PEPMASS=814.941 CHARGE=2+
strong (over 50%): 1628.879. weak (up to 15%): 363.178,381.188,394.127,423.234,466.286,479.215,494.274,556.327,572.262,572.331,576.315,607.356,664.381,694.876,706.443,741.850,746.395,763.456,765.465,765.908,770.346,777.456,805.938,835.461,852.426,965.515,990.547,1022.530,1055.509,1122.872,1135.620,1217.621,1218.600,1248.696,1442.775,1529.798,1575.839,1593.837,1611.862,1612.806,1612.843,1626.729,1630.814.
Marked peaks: 423.234 is y(3) +FTR, 852.426 is y(7), 965.515 is y(8) +I, 1022.530 is y(9) +G, 1135.620 is y(10) +L, 1248.696 is y(11) +L, 1442.775 is y(12) +H(+57.02), 1529.798 is y(13) +S, 381.188 is b(3) +VSH(+57.02), 494.274 is b(4) +L, 607.356 is b(5) +L, 664.381 is b(6) +G, 777.456 is b(7) +I, 363.178 is b(3)-H2O, 805.938 is precursor-H2O++, 1628.879 is precursor
First choice: VSH(+57.02)LLGINVTDFTR [0.90]
Modifications: carbamidomethylation on H3; Molecular formula: C72H117N21O22; Theoretical neutral mass: 1627.8682 Da; Intensity explained: 73%; Protein: Myosin-9 (Myh9, Q8VDD5); Precursor neutral mass: 1627.867 Da; Order not fixed by the main ion series: N8-D11, F12-R14

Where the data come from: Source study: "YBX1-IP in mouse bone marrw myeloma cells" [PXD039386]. The sample was sourced from Mus musculus. The sample: material: bone marrow myeloma cells; treatment: immunoprecipitation with anti-YBX1 antibody; extract: YBX1 immunoprecipitate, in-gel trypsin digest. The protease here was trypsin. Instrument and fragmentation method: Q Exactive HF, CID.